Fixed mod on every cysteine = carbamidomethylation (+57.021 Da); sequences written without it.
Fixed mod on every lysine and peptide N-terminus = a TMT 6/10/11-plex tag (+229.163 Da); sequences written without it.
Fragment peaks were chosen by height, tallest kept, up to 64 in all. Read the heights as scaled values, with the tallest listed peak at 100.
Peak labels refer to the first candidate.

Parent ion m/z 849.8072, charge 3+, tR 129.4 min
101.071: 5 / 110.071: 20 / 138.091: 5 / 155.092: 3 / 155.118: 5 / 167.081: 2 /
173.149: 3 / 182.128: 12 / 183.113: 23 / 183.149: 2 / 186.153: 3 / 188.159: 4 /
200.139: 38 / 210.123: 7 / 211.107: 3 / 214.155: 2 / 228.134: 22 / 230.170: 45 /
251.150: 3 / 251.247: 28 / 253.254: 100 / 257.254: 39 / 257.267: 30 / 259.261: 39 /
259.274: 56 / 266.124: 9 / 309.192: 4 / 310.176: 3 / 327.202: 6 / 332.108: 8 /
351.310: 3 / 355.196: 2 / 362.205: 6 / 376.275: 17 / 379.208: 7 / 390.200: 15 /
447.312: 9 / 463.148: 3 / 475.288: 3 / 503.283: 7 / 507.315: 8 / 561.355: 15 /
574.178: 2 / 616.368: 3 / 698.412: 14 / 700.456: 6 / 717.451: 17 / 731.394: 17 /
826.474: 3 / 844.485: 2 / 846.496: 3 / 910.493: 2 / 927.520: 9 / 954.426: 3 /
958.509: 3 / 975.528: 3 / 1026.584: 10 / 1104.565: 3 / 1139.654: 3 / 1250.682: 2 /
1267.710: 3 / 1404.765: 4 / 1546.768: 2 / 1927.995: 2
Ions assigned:
  101.071 imm Q
  230.170 intact tag
  362.205 a1
  376.275 y1
  390.200 b1
  475.288 a2
  503.283 b2
  507.315 y2
  616.368 b3
  717.451 y4
  731.394 b4
  826.474 b5-H2O
  844.485 b5
  846.496 y5
  975.528 y6
  1927.995 b12
Candidate sequences:
  CLIDLNKQEEEPIMK (99%)
PTMs: only the fixed ones | Elemental formula: C103[13C]12H194N23[15N]3O33S2 | Theoretical neutral mass: 2546.4057 Da | Mass error: -2.3 ppm | Intensity explained: 21% | Bonds covered: 11 of 14 | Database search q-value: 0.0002

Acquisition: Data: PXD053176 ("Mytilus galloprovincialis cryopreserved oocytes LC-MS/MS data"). The biological source of the sample is Mytilus galloprovincialis. Experimental condition: material: oocytes; multiplexed conditions: seawater control, DMSO 1.5 M, ethylene glycol 1.5 M, each cryoprotectant with flash freezing or monitored slow freezing; fraction: 5. The digesting enzyme was trypsin. For these measurements the instrument was LTQ Orbitrap Elite.